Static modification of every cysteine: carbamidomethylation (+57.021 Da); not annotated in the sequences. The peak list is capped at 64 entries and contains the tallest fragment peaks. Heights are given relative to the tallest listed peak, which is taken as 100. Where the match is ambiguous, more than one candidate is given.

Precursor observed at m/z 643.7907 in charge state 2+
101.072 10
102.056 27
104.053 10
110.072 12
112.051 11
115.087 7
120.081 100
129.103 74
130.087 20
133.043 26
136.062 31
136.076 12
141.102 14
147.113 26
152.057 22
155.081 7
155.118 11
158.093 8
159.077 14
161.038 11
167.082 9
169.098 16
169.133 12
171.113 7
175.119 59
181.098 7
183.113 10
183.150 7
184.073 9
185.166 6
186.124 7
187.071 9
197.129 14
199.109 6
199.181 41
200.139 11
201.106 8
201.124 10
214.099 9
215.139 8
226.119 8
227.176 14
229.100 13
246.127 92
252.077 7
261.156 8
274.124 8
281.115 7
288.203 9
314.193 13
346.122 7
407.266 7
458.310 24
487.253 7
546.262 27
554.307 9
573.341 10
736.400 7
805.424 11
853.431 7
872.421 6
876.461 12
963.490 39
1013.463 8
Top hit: CICTDETFIK
Confidence in the match: 90%
Formula: C54H87N13O19S2 | Monoisotopic mass: 1285.5683 Da | Matched intensity: 37% | Cleavages seen: 4 of 9 | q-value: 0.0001 | Species: Neurospora crassa
Peaks accounted for:
Imm-E 102.056
Imm-F 120.081
y1-H2O 129.103
y1-NH3 130.087
a1 133.043
y1 147.113
a2 246.127
b2 274.124
y3 407.266
y7 853.431
y8 1013.463

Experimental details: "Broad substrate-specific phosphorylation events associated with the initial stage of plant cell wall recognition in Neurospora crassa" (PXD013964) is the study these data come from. Sampled organism(s): Neurospora crassa. Recorded for this sample: strain: FGSC 2489; genotype: wild type; medium: Vogel's salts, pre-grown on 2% sucrose; treatment: glucomannodextrins; dose: 2 mM; time: 2 minute; extract: IMAC phosphopeptide enrichment. The proteins underwent trypsin digestion. The data come from Q Exactive.